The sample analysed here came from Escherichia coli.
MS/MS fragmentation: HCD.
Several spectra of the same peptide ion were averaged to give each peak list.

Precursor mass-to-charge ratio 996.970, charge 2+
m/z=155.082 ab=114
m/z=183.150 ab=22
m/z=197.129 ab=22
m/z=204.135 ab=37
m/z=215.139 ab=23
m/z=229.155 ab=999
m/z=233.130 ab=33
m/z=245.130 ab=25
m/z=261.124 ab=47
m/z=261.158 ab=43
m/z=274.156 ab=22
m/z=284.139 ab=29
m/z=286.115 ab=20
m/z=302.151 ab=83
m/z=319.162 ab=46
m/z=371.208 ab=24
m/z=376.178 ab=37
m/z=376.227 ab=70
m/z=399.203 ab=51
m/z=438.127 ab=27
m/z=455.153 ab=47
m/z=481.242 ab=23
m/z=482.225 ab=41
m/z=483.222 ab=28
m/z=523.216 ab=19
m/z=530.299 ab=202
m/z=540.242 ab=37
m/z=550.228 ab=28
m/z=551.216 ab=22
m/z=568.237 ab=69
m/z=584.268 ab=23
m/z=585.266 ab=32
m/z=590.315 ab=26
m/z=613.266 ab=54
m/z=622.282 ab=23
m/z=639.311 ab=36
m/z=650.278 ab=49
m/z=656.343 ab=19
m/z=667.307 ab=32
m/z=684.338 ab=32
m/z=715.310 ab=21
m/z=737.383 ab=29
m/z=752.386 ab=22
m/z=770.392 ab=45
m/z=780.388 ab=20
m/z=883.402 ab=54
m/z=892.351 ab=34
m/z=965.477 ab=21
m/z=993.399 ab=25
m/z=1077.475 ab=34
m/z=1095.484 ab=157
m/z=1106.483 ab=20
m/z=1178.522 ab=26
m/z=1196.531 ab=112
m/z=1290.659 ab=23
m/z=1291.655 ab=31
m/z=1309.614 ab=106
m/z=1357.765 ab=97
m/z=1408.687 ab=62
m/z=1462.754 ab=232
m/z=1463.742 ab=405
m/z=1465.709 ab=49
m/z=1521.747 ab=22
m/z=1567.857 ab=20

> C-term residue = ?
It is lysine (K).

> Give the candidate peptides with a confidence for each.
GENGNLVITPDGNVMYN(deam)GK
P(correct): 99%

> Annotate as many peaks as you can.
ion	m/z
y2	204.14
internal NGN	286.12
y3	319.16
internal NGNL	399.20
b5-NH3	455.15
y4	482.23
internal PDGNV	483.22
b6-NH3	568.24
b6	585.27
y5	613.27
a7	656.34
b7-NH3	667.31
b7	684.34
y14-H2O(2+)	752.39
b8-NH3	780.39
y8	883.40
y10-H2O	1077.48
y10	1095.48
y11-H2O	1178.52
y11	1196.53
y12	1309.61
y13	1408.69
y14	1521.75

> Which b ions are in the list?
b6 and b7.

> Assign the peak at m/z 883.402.
The m/z 883.402 peak is y8, meaning the last 8 residues (GNVMYNGK), charge 1+.

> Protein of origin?
Uncharacterized protein YggN (yggN, P0ADS9), residues 43 to 61.